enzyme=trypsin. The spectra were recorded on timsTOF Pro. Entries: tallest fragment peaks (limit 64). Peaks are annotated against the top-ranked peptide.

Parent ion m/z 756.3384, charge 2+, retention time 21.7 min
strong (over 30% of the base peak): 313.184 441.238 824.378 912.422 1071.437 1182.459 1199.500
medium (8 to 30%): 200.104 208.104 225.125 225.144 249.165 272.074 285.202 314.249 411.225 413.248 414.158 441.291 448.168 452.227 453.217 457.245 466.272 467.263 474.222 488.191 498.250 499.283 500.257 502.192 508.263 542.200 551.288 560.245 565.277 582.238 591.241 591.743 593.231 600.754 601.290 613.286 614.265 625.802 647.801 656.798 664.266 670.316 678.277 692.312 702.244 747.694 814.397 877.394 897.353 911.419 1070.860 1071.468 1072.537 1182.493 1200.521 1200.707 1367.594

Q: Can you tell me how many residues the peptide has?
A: A total of 14 residues.

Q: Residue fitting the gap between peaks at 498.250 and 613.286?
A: The difference is 115.036, which corresponds to aspartate (D), residue mass 115.027.

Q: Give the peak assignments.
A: 411.23 (y3), 498.25 (y4), 613.29 (y5), 824.38 (y7), 911.42 (y8), 1071.44 (y9), 1199.50 (y10), 656.80 (y11^2), 692.31 (y12^2), 200.10 (b3), 313.18 (b4), 441.24 (b5), 1182.46 (y10-NH3), 591.24 (y10-H2O^2), 591.74 (y10-NH3^2), 647.80 (y11-H2O^2), 413.25 (a5), 414.16 (internal SPND), 678.28 (internal PNDSYT)

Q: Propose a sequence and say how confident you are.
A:
1) AGALQC[Carbamidomethyl]SPNDSYTK (99%)

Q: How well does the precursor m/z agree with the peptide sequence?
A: Theory gives m/z 756.3434; the error is then -6.6 ppm.

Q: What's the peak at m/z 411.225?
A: The ion observed at m/z 411.225 is y3. It represents the last 3 residues (YTK), charge 1+.

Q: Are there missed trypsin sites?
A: No, none.